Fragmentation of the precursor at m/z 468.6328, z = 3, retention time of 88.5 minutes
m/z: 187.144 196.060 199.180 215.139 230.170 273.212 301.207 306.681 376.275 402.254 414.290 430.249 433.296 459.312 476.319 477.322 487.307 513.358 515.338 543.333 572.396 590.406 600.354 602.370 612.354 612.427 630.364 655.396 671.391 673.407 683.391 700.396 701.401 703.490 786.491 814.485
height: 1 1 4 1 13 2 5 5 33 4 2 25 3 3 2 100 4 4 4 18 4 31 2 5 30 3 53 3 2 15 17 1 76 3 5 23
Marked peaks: 477.322 y2 | 701.401 b5 | 630.364 b4 | 376.275 y1 | 590.406 y3 | 612.354 b4-H2O | 430.249 b2 | 814.485 b6 | 543.333 b3 | 683.391 b5-H2O | 673.407 a5 | 230.170 whole tag | 301.207 b1 | 786.491 a6 | 602.370 a4 | 402.254 a2 | 515.338 a3 | 572.396 y3-H2O | 703.490 y4 | 459.312 y2-H2O | 273.212 a1 | 215.139 int. IT | 187.144 int. IT-CO
Ranking: {"[TMT6plex]-AELSALITK[TMT6plex]": "99%"}
Calculated mass: 1402.8801 Da
Precursor error: -2.5 ppm
Intensity explained: 93%

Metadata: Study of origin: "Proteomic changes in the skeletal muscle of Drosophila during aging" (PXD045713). Sample species: Drosophila melanogaster. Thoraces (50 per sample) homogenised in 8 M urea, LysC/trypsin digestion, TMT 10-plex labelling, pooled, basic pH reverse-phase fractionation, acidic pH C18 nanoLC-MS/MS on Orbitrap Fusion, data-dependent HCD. Experimental condition: run type: fraction series; strain: w1118; material: thorax (skeletal muscle), male; mixed conditions: age 1 week and 8 weeks; fraction: 3. The proteins underwent trypsin digestion. Mass spectrometer: Orbitrap Fusion. Fragmentation method: HCD.